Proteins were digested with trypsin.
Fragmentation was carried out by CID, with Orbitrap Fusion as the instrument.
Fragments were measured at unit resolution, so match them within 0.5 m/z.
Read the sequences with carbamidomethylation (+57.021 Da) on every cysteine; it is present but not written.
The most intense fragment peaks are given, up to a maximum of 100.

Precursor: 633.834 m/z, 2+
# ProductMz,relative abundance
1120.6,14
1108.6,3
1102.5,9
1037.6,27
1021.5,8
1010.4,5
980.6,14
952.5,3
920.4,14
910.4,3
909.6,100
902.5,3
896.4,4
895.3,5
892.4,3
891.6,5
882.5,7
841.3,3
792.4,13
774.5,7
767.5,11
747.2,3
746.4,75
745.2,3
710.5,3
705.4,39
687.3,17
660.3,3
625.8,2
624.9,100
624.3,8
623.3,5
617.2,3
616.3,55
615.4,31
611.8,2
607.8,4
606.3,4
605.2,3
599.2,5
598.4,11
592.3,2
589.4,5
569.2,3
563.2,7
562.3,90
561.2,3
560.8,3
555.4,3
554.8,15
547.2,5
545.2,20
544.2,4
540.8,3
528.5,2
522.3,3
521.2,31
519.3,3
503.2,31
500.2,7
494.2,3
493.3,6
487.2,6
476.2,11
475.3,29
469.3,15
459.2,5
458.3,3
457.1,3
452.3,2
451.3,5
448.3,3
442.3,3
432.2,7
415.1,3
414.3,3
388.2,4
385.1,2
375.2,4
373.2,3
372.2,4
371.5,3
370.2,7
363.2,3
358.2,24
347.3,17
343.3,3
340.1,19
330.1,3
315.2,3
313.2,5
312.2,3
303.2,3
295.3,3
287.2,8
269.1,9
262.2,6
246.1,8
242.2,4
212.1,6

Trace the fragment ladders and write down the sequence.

The precursor has m/z 633.834 and charge 2+, which gives a neutral mass of 1265.653 Da.

y ladder, read from the C-terminal end, beginning with water plus a proton (19.018):
y2 246.1: +227.1 = a gap consistent with A + R, or K/Q + V, or L/I + N
y3 347.3: +101.2 = T
y4 475.3: +128.0 = K/Q
y5 562.3: +87.0 = S
y7 746.4: +184.1 = a gap consistent with A + L/I, or P + S
y8 909.6: +163.2 = Y
y9 980.6: +71.0 = A
y10 1037.6: +57.0 = G
y11 1108.6: +71.0 = A
What is left from the last y ion to MH+: 158.1 = a gap consistent with A + S, or G + T

The b-ion series, read from the N-terminus, with a start of 1.007 (one proton):
b(n) 287.2: +286.2 = a gap, not read here
b(n) 358.2: +71.0 = A
b(n) 521.2: +163.0 = Y
b(n) 705.4: +184.2 = a gap consistent with A + L/I, or P + S
b(n) 792.4: +87.0 = S
b(n) 920.4: +128.0 = K/Q
b(n) 1021.5: +101.1 = T
b(n) 1120.6: +99.1 = V
From the final b ion to the whole peptide (MH+ minus water): 128.1 = K/Q

So far the sequence reads [158.1]AGAY[184.2]S(K/Q)TV(K/Q), with masses in place of the unread parts.

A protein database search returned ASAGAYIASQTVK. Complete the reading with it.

AS accounts for the 158.1 gap (calc. 158.069).
IA accounts for the 184.2 gap (calc. 184.121).
The whole peptide comes to 1265.662 Da, against 1265.653 measured.

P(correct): 99%
Matched peaks: 212.1: b3-18 | 246.1: y2 | 269.1: b4-18 | 287.2: b4 | 340.1: b5-18 | 347.3: y3 | 358.2: b5 | 458.3: y4-17 | 475.3: y4 | 476.2: y4 iso1 | 493.3: a6 | 503.2: b6-18 | 521.2: b6 | 522.3: b6 iso1 | 545.2: y5-17 | 554.8: y11^2 | 562.3: y5 | 563.2: y5 iso1 | 598.4: y12^2 | 616.3: b7-18 | 617.2: b7-18 iso1 | 624.9: precursor-18^2 | 687.3: b8-18 | 705.4: b8 | 746.4: y7 | 774.5: b9-18 | 792.4: b9 | 902.5: b10-18 | 909.6: y8 | 910.4: y8 iso1 | 920.4: b10 | 980.6: y9 | 1021.5: b11 | 1037.6: y10 | 1102.5: b12-18 | 1108.6: y11 | 1120.6: b12